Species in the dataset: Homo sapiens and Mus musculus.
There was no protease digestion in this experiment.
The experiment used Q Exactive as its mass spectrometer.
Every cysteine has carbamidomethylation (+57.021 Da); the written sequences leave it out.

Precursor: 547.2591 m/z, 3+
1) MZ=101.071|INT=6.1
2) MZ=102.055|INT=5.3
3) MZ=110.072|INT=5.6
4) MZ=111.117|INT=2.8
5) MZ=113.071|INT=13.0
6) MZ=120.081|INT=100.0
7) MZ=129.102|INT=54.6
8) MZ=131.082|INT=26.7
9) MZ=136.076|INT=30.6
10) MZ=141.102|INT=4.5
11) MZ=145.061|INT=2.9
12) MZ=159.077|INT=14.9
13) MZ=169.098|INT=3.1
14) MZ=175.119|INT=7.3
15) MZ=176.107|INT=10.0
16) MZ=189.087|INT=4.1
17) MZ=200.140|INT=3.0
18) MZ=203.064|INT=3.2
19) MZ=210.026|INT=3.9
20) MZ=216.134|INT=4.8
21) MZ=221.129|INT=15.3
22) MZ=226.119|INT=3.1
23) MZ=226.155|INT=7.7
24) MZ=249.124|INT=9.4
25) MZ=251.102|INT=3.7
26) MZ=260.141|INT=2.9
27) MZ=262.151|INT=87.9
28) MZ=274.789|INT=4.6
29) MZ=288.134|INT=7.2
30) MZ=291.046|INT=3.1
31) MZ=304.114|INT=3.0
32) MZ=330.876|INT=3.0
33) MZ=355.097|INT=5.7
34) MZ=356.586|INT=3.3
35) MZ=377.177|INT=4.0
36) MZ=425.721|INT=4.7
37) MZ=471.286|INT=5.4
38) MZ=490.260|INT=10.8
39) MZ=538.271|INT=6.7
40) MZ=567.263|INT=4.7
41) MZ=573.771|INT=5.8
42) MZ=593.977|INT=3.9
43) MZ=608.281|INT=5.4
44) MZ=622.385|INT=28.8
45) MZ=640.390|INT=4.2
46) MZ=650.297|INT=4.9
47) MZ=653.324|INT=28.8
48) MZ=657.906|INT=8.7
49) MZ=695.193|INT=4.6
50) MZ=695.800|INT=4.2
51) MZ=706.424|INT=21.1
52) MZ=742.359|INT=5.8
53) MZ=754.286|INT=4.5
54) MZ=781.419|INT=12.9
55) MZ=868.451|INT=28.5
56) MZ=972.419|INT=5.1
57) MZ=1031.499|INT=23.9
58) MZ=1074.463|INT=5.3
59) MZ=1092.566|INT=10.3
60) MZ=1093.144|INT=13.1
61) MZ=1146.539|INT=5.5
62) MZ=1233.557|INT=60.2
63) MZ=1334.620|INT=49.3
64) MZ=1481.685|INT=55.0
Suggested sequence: GTFTSDYSKYLDSR
Estimated probability: 99%
Also possible: none close
PTMs: none; Molecular formula: C72H106N18O26; Theoretical neutral mass: 1638.7526 Da; Error: +1.8 ppm; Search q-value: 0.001; Neutral mass: 1638.755 Da
Fragment annotation: 120.081 [imm F]; 131.082 [a2]; 136.076 [imm Y]; 159.077 [b2]; 175.119 [y1]; 189.087 [TS internal]; 203.064 [SD internal]; 216.134 [SK internal]; 221.129 [TF-28 internal]; 249.124 [TF internal]; 251.102 [YS internal]; 262.151 [y2]; 288.134 [b3-18]; 304.114 [TSD internal]; 377.177 [y3]; 425.721 [y7-18(2+)]; 490.260 [y4]; 573.771 [y9(2+)]; 608.281 [y10-18(2+)]; 653.324 [y5]; 781.419 [y6]; 868.451 [y7]; 1146.539 [y9]; 1334.620 [y11]; 1481.685 [y12]